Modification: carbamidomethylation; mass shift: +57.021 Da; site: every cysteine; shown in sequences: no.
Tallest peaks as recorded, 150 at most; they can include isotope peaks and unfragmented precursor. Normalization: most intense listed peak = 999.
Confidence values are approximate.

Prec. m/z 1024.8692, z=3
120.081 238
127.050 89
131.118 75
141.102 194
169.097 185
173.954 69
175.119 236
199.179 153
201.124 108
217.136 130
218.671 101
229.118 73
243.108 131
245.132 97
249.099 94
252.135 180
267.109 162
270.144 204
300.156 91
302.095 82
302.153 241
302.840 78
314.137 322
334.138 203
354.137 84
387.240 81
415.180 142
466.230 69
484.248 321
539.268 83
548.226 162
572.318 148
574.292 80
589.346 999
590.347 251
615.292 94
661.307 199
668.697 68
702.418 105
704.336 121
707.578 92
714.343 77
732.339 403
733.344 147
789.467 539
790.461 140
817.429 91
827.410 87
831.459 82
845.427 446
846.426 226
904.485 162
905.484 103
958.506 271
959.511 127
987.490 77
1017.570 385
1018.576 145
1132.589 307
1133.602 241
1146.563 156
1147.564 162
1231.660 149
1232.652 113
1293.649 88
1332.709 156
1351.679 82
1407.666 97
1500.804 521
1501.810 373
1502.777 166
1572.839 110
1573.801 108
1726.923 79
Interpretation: GHHTDIAIIMGLAGNAPATVDIDSIPGFIR
Probability correct: 99%
Elemental formula: C136H218N38O41S
Calculated monoisotopic mass: 3071.5862 Da
Mass error: -0.2 ppm
Explained intensity: 75%
Bond coverage: 16 of 29
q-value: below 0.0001
Protein: L-serine dehydratase (sdaA, B4EYC1)
Location: 59-88
Species: Proteus mirabilis
Precursor neutral mass: 3071.586 Da
Residues the ladder does not order: G1-D5, M10-G11, L12-A16, P17-A18, P26-I29
Interpreted peaks:
immonium F: 120.081
AP-28 internal: 141.102
AP internal: 169.097
y1: 175.119
TV internal: 201.124
IM-28 internal: 217.136
DI internal: 229.118
AGN internal: 243.108
IM internal: 245.132
PAT-18 internal: 252.135
PAT internal: 270.144
DIA internal: 300.156
IMG internal: 302.153
b3-18: 314.137
HTD internal: 354.137
b4-18: 415.180
b5: 548.226
y5-17: 572.318
y5: 589.346
y5 isotope: 590.347
b6: 661.307
y6: 702.418
b7-18: 714.343
b7: 732.339
b7 isotope: 733.344
y7: 789.467
a8: 817.429
b8-18: 827.410
b8: 845.427
b8 isotope: 846.426
y8: 904.485
y8 isotope: 905.484
b9: 958.506
b9 isotope: 959.511
y9: 1017.570
y9 isotope: 1018.576
y10: 1132.589
y10 isotope: 1133.602
b11: 1146.563
b11 isotope: 1147.564
y11: 1231.660
y12: 1332.709
y14: 1500.804
y14 isotope: 1501.810

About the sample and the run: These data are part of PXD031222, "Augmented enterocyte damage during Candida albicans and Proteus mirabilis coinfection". The study covers Candida albicans and Proteus mirabilis HI4320. Recorded for this sample: strain: HI4320; medium: KBM cell culture medium; treatment: none (unconditioned medium); time: 5 h. Protein digestion was performed with trypsin. For these measurements the instrument was Q Exactive HF.